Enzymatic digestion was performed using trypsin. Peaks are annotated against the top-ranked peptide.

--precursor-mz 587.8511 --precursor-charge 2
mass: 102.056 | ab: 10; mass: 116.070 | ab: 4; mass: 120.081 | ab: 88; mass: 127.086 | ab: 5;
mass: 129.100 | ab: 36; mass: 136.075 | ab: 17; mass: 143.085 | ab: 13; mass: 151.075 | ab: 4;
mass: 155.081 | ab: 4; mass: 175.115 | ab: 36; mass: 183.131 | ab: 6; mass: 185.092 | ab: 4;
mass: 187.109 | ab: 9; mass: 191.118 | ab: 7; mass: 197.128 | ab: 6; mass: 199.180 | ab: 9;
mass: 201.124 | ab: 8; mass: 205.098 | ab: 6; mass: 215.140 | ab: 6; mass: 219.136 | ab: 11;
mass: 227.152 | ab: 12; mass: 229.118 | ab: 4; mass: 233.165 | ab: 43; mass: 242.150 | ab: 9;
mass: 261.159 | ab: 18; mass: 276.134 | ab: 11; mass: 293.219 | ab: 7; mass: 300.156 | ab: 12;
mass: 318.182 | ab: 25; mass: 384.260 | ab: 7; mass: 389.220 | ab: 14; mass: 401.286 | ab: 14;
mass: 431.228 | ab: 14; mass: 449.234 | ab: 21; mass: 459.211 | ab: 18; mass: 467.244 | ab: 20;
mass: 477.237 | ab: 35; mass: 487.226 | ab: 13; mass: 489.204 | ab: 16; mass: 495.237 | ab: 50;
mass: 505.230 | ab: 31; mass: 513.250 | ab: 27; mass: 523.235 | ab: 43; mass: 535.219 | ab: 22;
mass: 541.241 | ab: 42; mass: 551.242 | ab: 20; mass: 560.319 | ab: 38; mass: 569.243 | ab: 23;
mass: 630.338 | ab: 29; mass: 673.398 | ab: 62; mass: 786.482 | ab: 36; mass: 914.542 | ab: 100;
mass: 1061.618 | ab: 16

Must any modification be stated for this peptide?
None.

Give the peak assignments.
  914.542 y9
  120.081 immonium F
  673.398 y6
  233.165 a2
  560.319 y5
  786.482 y7
  318.182 b3
  261.159 b2
  1061.618 y10
  389.220 b4
  276.134 internal FGA
  242.150 internal GAI

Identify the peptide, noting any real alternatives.
LFGAILTGLNR 0.99

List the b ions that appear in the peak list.
b2, b3 and b4.

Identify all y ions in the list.
y5, y6, y7, y9 and y10.

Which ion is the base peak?
The identity of the m/z 914.542 peak is y9: the last 9 residues (GAILTGLNR), charge 1+.